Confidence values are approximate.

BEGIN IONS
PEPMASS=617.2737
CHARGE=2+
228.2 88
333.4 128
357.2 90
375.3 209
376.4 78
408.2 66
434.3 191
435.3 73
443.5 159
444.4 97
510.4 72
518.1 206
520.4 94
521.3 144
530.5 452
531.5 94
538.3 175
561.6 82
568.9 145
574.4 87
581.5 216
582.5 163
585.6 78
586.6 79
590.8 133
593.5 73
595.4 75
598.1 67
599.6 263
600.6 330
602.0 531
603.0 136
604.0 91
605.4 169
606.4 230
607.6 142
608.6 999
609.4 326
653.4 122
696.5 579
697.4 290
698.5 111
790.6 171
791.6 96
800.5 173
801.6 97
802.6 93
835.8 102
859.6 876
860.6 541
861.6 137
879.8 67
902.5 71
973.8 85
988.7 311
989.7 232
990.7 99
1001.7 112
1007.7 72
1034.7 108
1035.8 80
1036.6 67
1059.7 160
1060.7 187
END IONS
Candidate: SSAEYDFTSAR [0.99]
Molecular formula: C52H76N14O21
Calculated mass: 1232.5309 Da
Matched intensity: 51%
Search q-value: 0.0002
Identified fragments: 228.2 b3-H2O or y2-H2O | 333.4 y3 | 375.3 b4 | 434.3 y4 | 435.3 y4 M+1 | 510.4 a5 | 520.4 b5-H2O | 530.5 y9++ | 538.3 b5 | 581.5 y5 | 608.6 precursor-H2O++ | 653.4 b6 | 696.5 y6 | 697.4 y6 M+1 | 800.5 b7 | 801.6 b7 M+1 | 859.6 y7 | 860.6 y7 M+1 | 988.7 y8 | 989.7 y8 M+1 | 1059.7 y9

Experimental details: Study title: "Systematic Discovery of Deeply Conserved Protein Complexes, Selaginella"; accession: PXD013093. This sample is of Selaginella moellendorffii origin. Recorded for this sample: run type: fraction series; material: green tissue; extract: native protein extract, size exclusion chromatography; fraction: SEC fraction 05. The sample was digested using trypsin. For these measurements the instrument was Orbitrap Fusion Lumos. Fragment masses are of low resolution, good to about 0.5 m/z.